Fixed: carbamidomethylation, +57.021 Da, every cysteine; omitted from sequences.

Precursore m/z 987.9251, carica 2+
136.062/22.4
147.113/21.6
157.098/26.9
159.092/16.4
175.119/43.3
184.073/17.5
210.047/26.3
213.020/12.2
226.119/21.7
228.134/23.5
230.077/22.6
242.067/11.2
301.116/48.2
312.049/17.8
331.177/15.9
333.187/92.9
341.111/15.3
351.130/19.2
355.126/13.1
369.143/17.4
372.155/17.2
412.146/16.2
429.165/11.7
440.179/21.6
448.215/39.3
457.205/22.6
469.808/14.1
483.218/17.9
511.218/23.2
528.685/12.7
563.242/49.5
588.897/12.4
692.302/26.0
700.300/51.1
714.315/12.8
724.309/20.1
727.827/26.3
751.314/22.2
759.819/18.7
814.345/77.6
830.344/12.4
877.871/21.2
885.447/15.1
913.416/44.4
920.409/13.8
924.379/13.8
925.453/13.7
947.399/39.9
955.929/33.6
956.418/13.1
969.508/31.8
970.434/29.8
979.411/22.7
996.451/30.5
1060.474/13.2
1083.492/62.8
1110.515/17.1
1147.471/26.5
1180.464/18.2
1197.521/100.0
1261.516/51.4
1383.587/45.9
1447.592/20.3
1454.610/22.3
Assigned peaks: 175.119 = y1 +R, 333.187 = y3 +SA, 448.215 = y4 +D, 563.242 = y5 +D, 700.300 = y6 +H, 814.345 = y7 +N, 913.416 = y8 +V, 1147.471 = y10 +SM[+15.9949], 1261.516 = y11 +N, 1447.592 = y12 +W, 724.309 = y12^2, 759.819 = y13^2 +A, 157.098 = b2 +GV, 228.134 = b3 +A, 457.205 = b5 +ND, 714.315 = b7 +AW, 996.451 = y9-CH4SO, 1197.521 = y11-CH4SO, 692.302 = y12-CH4SO^2, 727.827 = y13-CH4SO^2, 751.314 = y13-NH3^2, 440.179 = b5-NH3, 511.218 = b6-NH3, 979.411 = precursor-NH3^2, 230.077 = ND internal, 301.116 = AND internal, 159.092 = imm. W
Peptide call: GVANDAWNSM[+15.9949]VNHDDSAR
Conf.: 99%
Formula: C79H119N27O31S | Calculated mass: 1973.8286 Da | Mass error: +3.6 ppm | Share of listed intensity explained: 57% | Protein match: Putative cuticle collagen 80 (col-80, Q09456) | Location: 47-64 | Organism: Caenorhabditis elegans | Residues the ladder does not order: G1-V2, N4-D5, S9-M10, S16-A17

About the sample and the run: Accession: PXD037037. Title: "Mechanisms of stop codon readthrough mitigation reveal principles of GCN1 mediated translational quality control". Organisms in this study: Caenorhabditis elegans and Homo sapiens. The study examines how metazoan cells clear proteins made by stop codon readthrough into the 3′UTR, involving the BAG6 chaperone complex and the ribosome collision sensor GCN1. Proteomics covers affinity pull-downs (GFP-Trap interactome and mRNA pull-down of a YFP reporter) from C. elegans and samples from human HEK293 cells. enzyme=trypsin. The measurements used Q Exactive HF as the mass spectrometer and HCD for fragmentation.